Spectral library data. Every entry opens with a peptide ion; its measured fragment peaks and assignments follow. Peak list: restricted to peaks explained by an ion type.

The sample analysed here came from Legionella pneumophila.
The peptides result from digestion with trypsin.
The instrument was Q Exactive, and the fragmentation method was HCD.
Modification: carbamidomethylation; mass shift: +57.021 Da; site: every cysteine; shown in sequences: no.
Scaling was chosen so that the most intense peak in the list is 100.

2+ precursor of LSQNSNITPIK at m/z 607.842
101.071, 37 (immonium Q)
129.102, 11 (y(1)-H2O)
130.086, 17 (y(1)-NH3)
147.113, 40 (y(1))
173.129, 35 (a(2))
183.113, 8 (b(2)-H2O)
183.149, 11 (internal PI-CO)
198.087, 4 (internal SQ-H2O)
201.123, 35 (b(2))
202.082, 4 (internal NS)
211.144, 10 (internal PI)
216.098, 23 (internal SQ)
243.109, 7 (internal QN)
260.197, 7 (y(2))
311.171, 10 (b(3)-H2O)
330.141, 6 (internal SQN)
357.250, 100 (y(3))
429.209, 4 (internal NSNI)
443.224, 4 (b(4))
458.298, 52 (y(4))
498.777, 24 (y(9)-H2O^2)
512.247, 6 (b(5)-H2O)
530.257, 4 (b(5))
571.382, 12 (y(5))
644.301, 4 (b(6))
685.425, 14 (y(6))
772.457, 36 (y(7))
869.472, 9 (y(8)-NH3)
886.500, 72 (y(8))
997.532, 17 (y(9)-NH3)
1014.559, 19 (y(9))
1083.580, 6 (y(10)-H2O)
1084.567, 7 (y(10)-NH3)
1101.590, 26 (y(10))
Probability correct: 0.99

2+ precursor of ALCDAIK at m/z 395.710
129.102, 10 (y(1)-H2O)
130.086, 6 (y(1)-NH3)
133.043, 9 (immonium C(cam))
147.113, 16 (y(1))
157.134, 100 (a(2))
185.129, 18 (b(2))
260.197, 7 (y(2))
331.234, 9 (y(3))
347.102, 47 (internal CDA)
360.191, 3 (y(6)^2)
432.191, 7 (a(4))
446.261, 9 (y(4))
460.186, 9 (b(4))
606.292, 85 (y(5))
719.376, 12 (y(6))
Probability correct: 0.99

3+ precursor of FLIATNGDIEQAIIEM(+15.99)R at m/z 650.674
101.071, 20 (immonium Q)
102.055, 43 (immonium E)
120.081, 94 (immonium F)
175.119, 10 (y(1))
233.165, 71 (a(2))
258.156, 19 (y(2)-CH4SO)
261.160, 73 (b(2))
287.099, 8 (internal NGD)
322.154, 22 (y(2))
374.244, 29 (b(3))
387.199, 21 (y(3)-CH4SO)
429.729, 7 (y(7)-H2O^2)
445.281, 10 (b(4))
451.197, 50 (y(3))
500.283, 63 (y(4)-CH4SO)
564.281, 100 (y(4))
613.368, 40 (y(5)-CH4SO)
677.366, 68 (y(5))
684.405, 36 (y(6)-CH4SO)
748.402, 28 (y(6))
812.462, 21 (y(7)-CH4SO)
832.421, 36 (b(8))
876.461, 21 (y(7))
941.504, 6 (y(8)-CH4SO)
1005.506, 7 (y(8))
Probability correct: 0.99

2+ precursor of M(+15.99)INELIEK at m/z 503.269
102.056, 7 (immonium E)
129.102, 30 (y(1)-H2O)
130.086, 24 (y(1)-NH3)
147.113, 46 (y(1))
197.129, 6 (b(2)-CH4SO)
233.132, 100 (a(2))
243.134, 5 (internal EL)
244.093, 13 (internal NE)
258.145, 28 (y(2)-H2O)
261.127, 11 (b(2))
276.155, 30 (y(2))
311.171, 7 (b(3)-CH4SO)
357.177, 28 (internal INE)
375.169, 5 (b(3))
389.239, 22 (y(3))
470.260, 10 (internal INEL)
471.269, 23 (precursor-CH4SO^2)
553.299, 6 (b(5)-CH4SO)
617.297, 4 (b(5))
631.367, 12 (y(5))
666.383, 5 (b(6)-CH4SO)
728.381, 6 (y(6)-NH3)
745.409, 70 (y(6))
858.495, 13 (y(7))
Probability correct: 0.99

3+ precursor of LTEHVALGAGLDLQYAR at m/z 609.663
101.071, 8 (immonium Q)
110.072, 28 (immonium H)
129.066, 6 (internal GA)
136.076, 19 (immonium Y)
143.118, 30 (internal VA-CO)
171.113, 27 (internal VA)
175.119, 17 (y(1))
186.087, 7 (internal GAG)
187.144, 6 (a(2))
197.129, 6 (b(2)-H2O)
201.124, 41 (internal LD-CO)
229.119, 17 (internal LD)
235.108, 8 (internal YA)
242.150, 9 (internal LQ)
246.156, 22 (y(2))
286.140, 14 (internal GLD)
357.177, 5 (internal DLQ)
409.219, 48 (y(3))
481.241, 18 (b(4))
537.279, 54 (y(4))
580.310, 24 (b(5))
650.363, 69 (y(5))
651.343, 36 (b(6))
764.431, 21 (b(7))
765.389, 100 (y(6))
821.453, 22 (b(8))
878.473, 8 (y(7))
892.491, 18 (b(9))
935.494, 31 (y(8))
949.510, 47 (b(10))
1063.551, 6 (y(10))
Probability correct: 0.99

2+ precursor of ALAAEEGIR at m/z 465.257
102.055, 1 (immonium E)
115.087, 6 (internal AA-CO)
143.082, 6 (internal AA)
157.134, 90 (a(2))
158.093, 2 (y(1)-NH3)
175.119, 9 (y(1))
185.129, 49 (b(2))
201.087, 2 (internal AE)
256.166, 13 (b(3))
272.124, 2 (internal AAE)
288.203, 1 (y(2))
328.198, 2 (y(3)-NH3)
345.224, 12 (y(3))
474.267, 14 (y(4))
603.310, 24 (y(5))
674.347, 39 (y(6))
727.374, 2 (y(7)-H2O)
745.384, 100 (y(7))
858.467, 2 (y(8))
Probability correct: 0.99